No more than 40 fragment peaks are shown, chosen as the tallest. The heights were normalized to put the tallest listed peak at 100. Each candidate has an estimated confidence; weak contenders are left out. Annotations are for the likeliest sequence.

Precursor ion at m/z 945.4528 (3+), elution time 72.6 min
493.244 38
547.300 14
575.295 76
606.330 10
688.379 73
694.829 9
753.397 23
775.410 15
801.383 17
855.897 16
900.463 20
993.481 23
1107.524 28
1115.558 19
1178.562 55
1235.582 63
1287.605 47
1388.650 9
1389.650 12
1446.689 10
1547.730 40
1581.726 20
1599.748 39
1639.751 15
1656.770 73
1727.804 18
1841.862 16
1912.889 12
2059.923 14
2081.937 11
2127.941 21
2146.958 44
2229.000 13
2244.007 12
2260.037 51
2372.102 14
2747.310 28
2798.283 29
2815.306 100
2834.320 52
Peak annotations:
- parent, 2834.320
- y11, 1107.524
- b10, 993.481
- b17, 1727.804
- y18, 1841.862
- b17-NH3++, 855.897
- y14-NH3, 1389.650
- y14-H2O++, 694.829
- y14-H2O, 1388.650
Top hit: GGFSSRSLNSFGGC(+71.04)LEGSRGSTWGSGGR
How sure: 60%
Other possibilities: another sequence or form 40%
Neutral mass: 2833.337 Da

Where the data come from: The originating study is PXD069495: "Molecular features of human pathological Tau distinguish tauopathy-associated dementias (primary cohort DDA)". Taxon: Homo sapiens. The sample: material: cerebral cortex; clinical group: Alzheimer disease; extract: sarkosyl-insoluble fraction. Digestion enzyme: trypsin. Instrument: timsTOF Pro.